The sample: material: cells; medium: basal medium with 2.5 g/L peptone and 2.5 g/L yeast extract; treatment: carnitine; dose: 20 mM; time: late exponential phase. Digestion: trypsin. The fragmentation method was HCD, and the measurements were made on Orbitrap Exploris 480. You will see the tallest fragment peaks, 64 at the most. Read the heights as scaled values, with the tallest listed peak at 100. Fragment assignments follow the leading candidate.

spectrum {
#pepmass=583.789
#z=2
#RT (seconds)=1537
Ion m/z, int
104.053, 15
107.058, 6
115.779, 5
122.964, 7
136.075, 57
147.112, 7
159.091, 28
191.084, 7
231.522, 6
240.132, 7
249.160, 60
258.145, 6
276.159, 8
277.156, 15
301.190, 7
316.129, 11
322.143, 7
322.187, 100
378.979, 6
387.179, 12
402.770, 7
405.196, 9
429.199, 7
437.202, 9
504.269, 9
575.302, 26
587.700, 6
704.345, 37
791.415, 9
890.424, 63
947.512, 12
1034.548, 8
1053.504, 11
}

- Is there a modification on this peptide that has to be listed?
  None to report.

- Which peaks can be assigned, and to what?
  y1 +K 147.11
y2 +E 276.16
y3 +E 405.20
y4 +V 504.27
y5 +A 575.30
y6 +E 704.35
y7 +W 890.42
y8 +Y 1053.50
b2 +LY 277.16
y2-18 258.15
y7-17^2+ 437.20
a2 249.16
int. WE 316.13
int. EAVE 429.20
Imm-Y 136.08
Imm-W 159.09

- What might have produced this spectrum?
  LYWEAVEEK (0.99)

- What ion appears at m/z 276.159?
  The annotation at m/z 276.159 is y2, which stands for the last 2 residues (EK), charge 1+.

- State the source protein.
  Pyridine nucleotide-disulfide oxidoreductase (CPZ25_009030, A0A4P9C7M9), residues 75 to 83.

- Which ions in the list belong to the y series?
  y1, y2, y3, y4, y5, y6, y7 and y8.

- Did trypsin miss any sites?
  Zero.